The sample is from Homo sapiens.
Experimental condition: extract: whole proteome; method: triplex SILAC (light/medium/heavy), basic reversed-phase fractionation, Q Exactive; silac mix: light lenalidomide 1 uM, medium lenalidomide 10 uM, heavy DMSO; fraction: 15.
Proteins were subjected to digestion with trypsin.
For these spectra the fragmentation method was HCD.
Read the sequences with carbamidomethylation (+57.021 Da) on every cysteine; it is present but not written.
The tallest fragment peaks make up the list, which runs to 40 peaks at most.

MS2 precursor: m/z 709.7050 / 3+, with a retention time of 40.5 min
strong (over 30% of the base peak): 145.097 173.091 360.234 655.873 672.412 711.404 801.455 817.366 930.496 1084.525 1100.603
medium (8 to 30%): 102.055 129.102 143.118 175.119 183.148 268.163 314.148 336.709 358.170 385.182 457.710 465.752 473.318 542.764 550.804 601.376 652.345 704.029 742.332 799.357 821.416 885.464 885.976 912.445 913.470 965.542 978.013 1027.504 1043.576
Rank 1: TAGQKDSEPLGIEEAQIGKR (99%)
Modified residues: none; Molecular formula: C89H151N27O33; Monoisotopic mass: 2126.0968 Da; Precursor mass error: -1.7 ppm; Share of listed intensity explained: 84%; Protein match: DNA-directed RNA polymerase I subunit RPA1 (POLR1A, O95602); Position in protein: 234-253; Species: Homo sapiens; Residues the ladder does not order: T1-A2, G3-Q4, D6-E8, G18-K19
Peak identities:
175.119 y(1)
360.234 y(3)
473.318 y(4)
601.376 y(5)
672.412 y(6)
336.709 y(6)++
801.455 y(7)
930.496 y(8)
465.752 y(8)++
1043.576 y(9)
1100.603 y(10)
550.804 y(10)++
655.873 y(12)++
821.416 y(15)++
885.464 y(16)++
978.013 y(18)++
652.345 y(18)+++
173.091 b(2)
358.170 b(4)
817.366 b(8)
457.710 b(9)++
1027.504 b(10)
1084.525 b(11)
542.764 b(11)++
913.470 y(8)-NH3
799.357 b(8)-H2O
145.097 a(2)
704.029 p-NH3+++
268.163 int PLG
102.055 imm. E